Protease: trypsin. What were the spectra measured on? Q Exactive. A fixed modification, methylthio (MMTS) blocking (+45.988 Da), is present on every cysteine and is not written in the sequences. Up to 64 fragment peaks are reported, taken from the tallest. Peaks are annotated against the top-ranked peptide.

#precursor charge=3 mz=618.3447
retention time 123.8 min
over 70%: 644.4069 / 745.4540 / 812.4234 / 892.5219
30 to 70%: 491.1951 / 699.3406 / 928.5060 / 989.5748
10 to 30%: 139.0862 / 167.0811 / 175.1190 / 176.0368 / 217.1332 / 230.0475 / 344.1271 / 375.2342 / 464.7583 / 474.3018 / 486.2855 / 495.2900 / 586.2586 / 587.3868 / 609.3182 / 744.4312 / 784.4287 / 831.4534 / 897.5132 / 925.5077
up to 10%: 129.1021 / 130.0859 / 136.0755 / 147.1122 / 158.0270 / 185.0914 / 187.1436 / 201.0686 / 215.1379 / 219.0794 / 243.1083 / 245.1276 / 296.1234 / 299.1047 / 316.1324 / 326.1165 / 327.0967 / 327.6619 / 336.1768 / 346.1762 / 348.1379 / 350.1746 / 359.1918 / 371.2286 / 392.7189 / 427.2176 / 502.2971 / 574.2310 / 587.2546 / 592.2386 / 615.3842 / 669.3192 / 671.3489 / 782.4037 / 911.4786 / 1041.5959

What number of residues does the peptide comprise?
Its length is 16 residues.

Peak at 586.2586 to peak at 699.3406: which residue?
Peak-to-peak difference 113.0820; matches leucine or isoleucine (L/I), residue mass 113.0841.

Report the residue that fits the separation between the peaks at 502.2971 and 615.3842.
Between the peaks lies a gap of 113.0871, matching leucine or isoleucine (L/I), for which the residue mass is 113.0841.

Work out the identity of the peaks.
y1 +K = 147.1122; y4 +NQL = 502.2971; y5 +L = 615.3842; y6 +E = 744.4312; y7 +S = 831.4534; y8 +P = 928.5060; y8++ = 464.7583; y9 +L = 1041.5959; b5 = 586.2586; b6 +L = 699.3406; b6++ = 350.1746; b7 +L = 812.4234; b8 +L = 925.5077; y1-H2O = 129.1021; y1-NH3 = 130.0859; y3-NH3 = 371.2286; y8-NH3 = 911.4786; a6 = 671.3489; a7 = 784.4287; a8 = 897.5132; internal LPSE = 427.2176; internal PSELNQ = 669.3192

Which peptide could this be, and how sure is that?
GRENELLLPSELNQLK (0.99)

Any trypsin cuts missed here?
1 skipped, after R2.

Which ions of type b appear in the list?
b5, b6, b7 and b8.

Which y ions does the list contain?
y1, y4, y5, y6, y7, y8 and y9.